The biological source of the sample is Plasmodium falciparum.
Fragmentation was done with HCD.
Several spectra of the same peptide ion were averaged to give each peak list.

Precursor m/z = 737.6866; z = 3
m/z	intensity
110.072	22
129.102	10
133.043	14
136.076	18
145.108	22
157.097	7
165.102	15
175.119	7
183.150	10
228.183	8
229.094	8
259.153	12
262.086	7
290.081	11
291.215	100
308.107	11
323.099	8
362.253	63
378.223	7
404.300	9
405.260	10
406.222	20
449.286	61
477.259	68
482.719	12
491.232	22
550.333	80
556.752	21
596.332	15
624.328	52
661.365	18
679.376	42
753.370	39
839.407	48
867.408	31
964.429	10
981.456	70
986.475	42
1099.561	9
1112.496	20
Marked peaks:
* 291.215 = y1
* 362.253 = y2
* 449.286 = y3
* 550.333 = y4
* 679.376 = y5
* 839.407 = y6
* 986.475 = y7
* 1099.561 = y8
* 259.153 = b1
* 406.222 = b2
* 477.259 = b3
* 624.328 = b4
* 753.370 = b5
* 867.408 = b6
* 981.456 = b7
* 1112.496 = b8
* 661.365 = y5-H2O
* 964.429 = b7-NH3
* 378.223 = a2
* 596.332 = a4
* 229.094 = int. NN
* 262.086 = int. C(cam)E-CO
* 290.081 = int. C(cam)E
* 308.107 = int. FC(cam)
* 133.043 = immonium C(cam)
* 145.108 = intact tag
Peptide matches:
  (itraq4)-NFAFENNMLFC(cam)ETSAK(itraq4) (confidence 99%)
Modifications: an iTRAQ 4-plex tag on the N-terminus, carbamidomethylation on C11 and an iTRAQ 4-plex tag on K16; Monoisotopic mass: 2210.0380 Da; Matched intensity: 83%